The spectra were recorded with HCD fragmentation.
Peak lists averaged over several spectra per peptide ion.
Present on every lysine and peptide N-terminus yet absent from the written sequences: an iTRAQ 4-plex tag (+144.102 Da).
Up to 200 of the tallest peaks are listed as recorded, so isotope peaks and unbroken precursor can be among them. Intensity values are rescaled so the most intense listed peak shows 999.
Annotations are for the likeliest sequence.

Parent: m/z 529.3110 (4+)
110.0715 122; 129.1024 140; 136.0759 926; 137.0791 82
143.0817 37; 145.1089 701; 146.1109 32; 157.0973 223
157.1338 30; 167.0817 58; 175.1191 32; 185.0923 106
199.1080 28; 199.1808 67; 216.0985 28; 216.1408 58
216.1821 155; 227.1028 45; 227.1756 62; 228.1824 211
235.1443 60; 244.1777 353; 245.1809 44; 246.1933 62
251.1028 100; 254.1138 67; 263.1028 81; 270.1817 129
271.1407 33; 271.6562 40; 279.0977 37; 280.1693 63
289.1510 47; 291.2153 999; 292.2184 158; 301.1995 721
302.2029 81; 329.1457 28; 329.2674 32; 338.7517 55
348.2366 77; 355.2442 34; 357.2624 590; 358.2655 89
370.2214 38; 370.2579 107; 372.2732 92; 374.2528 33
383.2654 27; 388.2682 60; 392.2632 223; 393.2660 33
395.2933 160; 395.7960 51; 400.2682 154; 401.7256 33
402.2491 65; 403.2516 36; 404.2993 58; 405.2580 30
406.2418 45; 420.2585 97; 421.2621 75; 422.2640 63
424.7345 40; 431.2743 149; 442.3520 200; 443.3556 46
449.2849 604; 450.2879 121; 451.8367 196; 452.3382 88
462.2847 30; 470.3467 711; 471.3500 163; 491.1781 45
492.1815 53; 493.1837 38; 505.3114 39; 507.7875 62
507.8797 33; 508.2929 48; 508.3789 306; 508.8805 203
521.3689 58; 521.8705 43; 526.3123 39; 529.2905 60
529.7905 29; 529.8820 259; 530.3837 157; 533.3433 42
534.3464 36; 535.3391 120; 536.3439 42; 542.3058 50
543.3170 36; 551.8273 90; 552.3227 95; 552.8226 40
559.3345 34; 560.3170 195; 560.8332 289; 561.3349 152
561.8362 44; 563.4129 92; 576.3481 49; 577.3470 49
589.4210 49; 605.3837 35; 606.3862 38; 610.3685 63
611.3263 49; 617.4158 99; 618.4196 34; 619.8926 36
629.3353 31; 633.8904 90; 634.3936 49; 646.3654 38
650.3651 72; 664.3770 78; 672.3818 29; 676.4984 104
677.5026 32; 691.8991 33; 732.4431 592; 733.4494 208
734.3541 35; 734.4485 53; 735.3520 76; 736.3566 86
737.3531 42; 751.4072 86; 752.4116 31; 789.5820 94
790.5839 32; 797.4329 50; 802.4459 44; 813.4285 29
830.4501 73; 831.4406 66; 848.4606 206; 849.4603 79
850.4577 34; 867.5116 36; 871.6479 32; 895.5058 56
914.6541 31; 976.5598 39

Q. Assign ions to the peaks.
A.
291.2153	y1
392.2632	y2
449.2849	y3
577.3470	y4
664.3770	y5
751.4072	y6
848.4606	y7
424.7345	y7^2+
560.8332	y8^2+
610.3685	y9^2+
691.8991	y10^2+
244.1777	b1
357.2624	b2
470.3467	b3
617.4158	b4
732.4431	b5
895.5058	b6
633.8904	b8^2+
374.2528	y2-18
431.2743	y3-18
216.1408	y3-18^2+
559.3345	y4-18
560.3170	y4-17
280.1693	y4-18^2+
646.3654	y5-18
830.4501	y7-18
831.4406	y7-17
551.8273	y8-18^2+
552.3227	y8-17^2+
976.5598	b7-18
216.1821	a1
329.2674	a2
442.3520	a3
589.4210	a4
867.5116	a6
157.0973	internal-PS-28
167.0817	internal-PS-18
185.0923	internal-PS
199.1808	internal-LL-28
216.0985	internal-SQ
227.1756	internal-LL
251.1028	internal-DY-28
263.1028	internal-FD
279.0977	internal-DY
370.2579	internal-KP
372.2732	internal-VK
535.3391	internal-YVK
650.3651	internal-DYVK
136.0759	imm(Y)
145.1089	cleaved tag
137.0791	imm(Y) isotope
146.1109	cleaved tag isotope
245.1809	b1 isotope
292.2184	y1 isotope
358.2655	b2 isotope
393.2660	y2 isotope
443.3556	a3 isotope
450.2879	y3 isotope
471.3500	b3 isotope
536.3439	internal-YVK isotope
552.8226	y8-17^2+ isotope
561.3349	y8^2+ isotope
561.8362	y8^2+ 2nd isotope
618.4196	b4 isotope
634.3936	b8^2+ isotope
733.4494	b5 isotope
734.4485	b5 2nd isotope
752.4116	y6 isotope
849.4603	y7 isotope
850.4577	y7 2nd isotope

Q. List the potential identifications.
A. VLLFDYVKPSSQGTK
Confidence: very strong

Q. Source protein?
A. Thioredoxin reductase (TRXR, P61076), residues 143 to 157.